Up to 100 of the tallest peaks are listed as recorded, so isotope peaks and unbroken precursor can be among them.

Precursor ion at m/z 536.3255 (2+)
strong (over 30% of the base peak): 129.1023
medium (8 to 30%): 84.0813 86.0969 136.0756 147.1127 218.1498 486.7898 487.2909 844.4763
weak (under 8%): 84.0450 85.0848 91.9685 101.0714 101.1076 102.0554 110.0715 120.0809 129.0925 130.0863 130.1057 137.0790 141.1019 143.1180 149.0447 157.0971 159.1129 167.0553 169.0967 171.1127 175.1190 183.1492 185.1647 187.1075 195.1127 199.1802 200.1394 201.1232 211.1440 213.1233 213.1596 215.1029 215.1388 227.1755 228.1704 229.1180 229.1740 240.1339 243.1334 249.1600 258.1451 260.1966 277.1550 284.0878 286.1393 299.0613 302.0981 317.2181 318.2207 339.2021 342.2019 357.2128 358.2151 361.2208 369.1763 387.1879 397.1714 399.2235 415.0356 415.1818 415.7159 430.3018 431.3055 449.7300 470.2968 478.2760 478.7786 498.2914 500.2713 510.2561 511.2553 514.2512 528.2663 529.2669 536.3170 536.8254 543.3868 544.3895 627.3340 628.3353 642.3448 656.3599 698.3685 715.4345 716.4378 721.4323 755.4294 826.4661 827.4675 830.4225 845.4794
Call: VKEGDILVAK
How sure: very strong, 99%
Next best: none found
PTMs: none
Formula: C48H86N12O15
Monoisotopic mass: 1070.6336 Da
Explained intensity: 78%
Bonds covered: 8 of 9
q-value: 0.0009
Residues the ladder does not order: G4-D5
Assigned peaks: 147.1127 -> y1; 218.1498 -> y2; 317.2181 -> y3; 430.3018 -> y4; 543.3868 -> y5; 715.4345 -> y7; 844.4763 -> y8; 486.7898 -> y9^2+; 228.1704 -> b2; 357.2128 -> b3; 642.3448 -> b6; 755.4294 -> b7; 129.1023 -> y1-18; 130.0863 -> y1-17; 200.1394 -> y2-18; 201.1232 -> y2-17; 826.4661 -> y8-18; 478.2760 -> y9-17^2+; 211.1440 -> b2-17; 339.2021 -> b3-18; 284.0878 -> int. EGD-18; 286.1393 -> int. GDI; 302.0981 -> int. EGD; 342.2019 -> int. DIL; 399.2235 -> int. GDIL; 415.1818 -> int. EGDI; 84.0450 -> imm E-18; 84.0813 -> imm K-17; 86.0969 -> imm L/I; 101.1076 -> imm K; 102.0554 -> imm E; 85.0848 -> imm K-17 isotope; 130.1057 -> y1-18 isotope; 229.1740 -> b2 isotope; 318.2207 -> y3 isotope; 358.2151 -> b3 isotope; 431.3055 -> y4 isotope; 478.7786 -> y9-17^2+ isotope; 487.2909 -> y9^2+ isotope; 544.3895 -> y5 isotope; 716.4378 -> y7 isotope; 827.4675 -> y8-18 isotope; 845.4794 -> y8 isotope

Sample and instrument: Digestion: trypsin. Mass spectrometer: Q Exactive. Fragmentation method: HCD.